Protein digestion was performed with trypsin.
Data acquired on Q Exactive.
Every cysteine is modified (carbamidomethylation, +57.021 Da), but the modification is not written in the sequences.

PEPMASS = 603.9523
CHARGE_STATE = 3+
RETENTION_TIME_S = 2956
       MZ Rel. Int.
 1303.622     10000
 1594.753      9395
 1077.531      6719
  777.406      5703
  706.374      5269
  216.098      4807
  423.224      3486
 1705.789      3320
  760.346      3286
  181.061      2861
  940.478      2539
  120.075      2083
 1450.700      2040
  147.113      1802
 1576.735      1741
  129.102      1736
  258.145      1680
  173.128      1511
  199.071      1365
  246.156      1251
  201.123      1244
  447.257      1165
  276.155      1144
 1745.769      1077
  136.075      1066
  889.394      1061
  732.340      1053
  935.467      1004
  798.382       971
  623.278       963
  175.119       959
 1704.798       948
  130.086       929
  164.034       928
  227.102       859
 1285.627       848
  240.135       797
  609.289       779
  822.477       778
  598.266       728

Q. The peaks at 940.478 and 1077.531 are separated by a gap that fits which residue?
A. gap=137.053; residue=histidine (H); residue mass=137.059

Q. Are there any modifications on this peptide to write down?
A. No modification to report.

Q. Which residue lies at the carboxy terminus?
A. K (lysine).

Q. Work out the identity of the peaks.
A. 147.11 = y1+ +K, 276.16 = y2+ +E, 423.22 = y3+ +F, 706.37 = y6+ +PSV, 777.41 = y7+ +A, 940.48 = y8+ +Y, 1077.53 = y9+ +H, 1303.62 = y11+ +PE, 1450.70 = y12+ +F, 1594.75 = y14+ +GS, 216.10 = b2+ +SQ, 129.10 = y1-H2O+, 130.09 = y1-NH3+, 258.15 = y2-H2O+, 1285.63 = y11-H2O+, 1576.74 = y14-H2O+, 1704.80 = y15-H2O+, 1705.79 = y15-NH3+, 199.07 = b2-NH3+, 227.10 = internal PE, 598.27 = internal PEHYA, 136.08 = imm. Y

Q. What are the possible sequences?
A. SQGSFPEHYAPSVFEK [0.99]

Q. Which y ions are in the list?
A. y1, y2, y3, y6, y7, y8, y9, y11, y12 and y14.

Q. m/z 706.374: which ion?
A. What appears at m/z 706.374 is y6+, namely the last 6 residues (PSVFEK), charge 1+.

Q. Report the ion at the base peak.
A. m/z 1303.622 corresponds to y11+, i.e. the last 11 residues (PEHYAPSVFEK), charge 1+.

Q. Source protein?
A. Rho-related GTP-binding protein RhoF (RHOF, Q9HBH0, Homo sapiens), residues 40 to 55.